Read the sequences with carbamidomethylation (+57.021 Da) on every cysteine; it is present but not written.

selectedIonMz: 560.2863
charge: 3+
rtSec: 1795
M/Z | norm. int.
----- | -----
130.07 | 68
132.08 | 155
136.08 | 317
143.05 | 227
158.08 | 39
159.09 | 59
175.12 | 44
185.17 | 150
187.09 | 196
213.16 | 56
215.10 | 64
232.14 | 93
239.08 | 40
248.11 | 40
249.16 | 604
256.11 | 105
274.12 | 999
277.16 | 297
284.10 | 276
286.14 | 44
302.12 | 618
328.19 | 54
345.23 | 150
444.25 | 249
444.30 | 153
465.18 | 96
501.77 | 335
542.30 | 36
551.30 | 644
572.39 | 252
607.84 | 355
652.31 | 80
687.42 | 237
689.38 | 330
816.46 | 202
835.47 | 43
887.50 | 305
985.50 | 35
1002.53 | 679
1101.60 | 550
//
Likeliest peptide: DWYIVDAEDKVLGR (99%)
Modifications: none; Precursor error: +0.5 ppm; Explained intensity: 89%; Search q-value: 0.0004; Measured neutral mass: 1677.837 Da; Order not fixed by the main ion series: D1-W2
Fragment matches: immonium Y at 136.08; immonium W at 159.09; y1 at 175.12; internal IV-CO at 185.17; internal IV at 213.16; internal VD at 215.10; y2 at 232.14; internal YI-CO at 249.16; a2 at 274.12; internal YI at 277.16; b2-H2O at 284.10; internal VDA at 286.14; b2 at 302.12; internal IVD at 328.19; y3 at 345.23; y8(2+) at 444.25; y4 at 444.30; b3 at 465.18; y9(2+) at 501.77; y10-H2O(2+) at 542.30; y10(2+) at 551.30; y5 at 572.39; y11(2+) at 607.84; y6 at 687.42; y12(2+) at 689.38; y7 at 816.46; y8 at 887.50; y9-NH3 at 985.50; y9 at 1002.53; y10 at 1101.60

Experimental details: Derived from Candidatus Kuenenia stuttgartensis. Proteins were cut into peptides with trypsin. Recorded with HCD fragmentation (instrument: Orbitrap Fusion).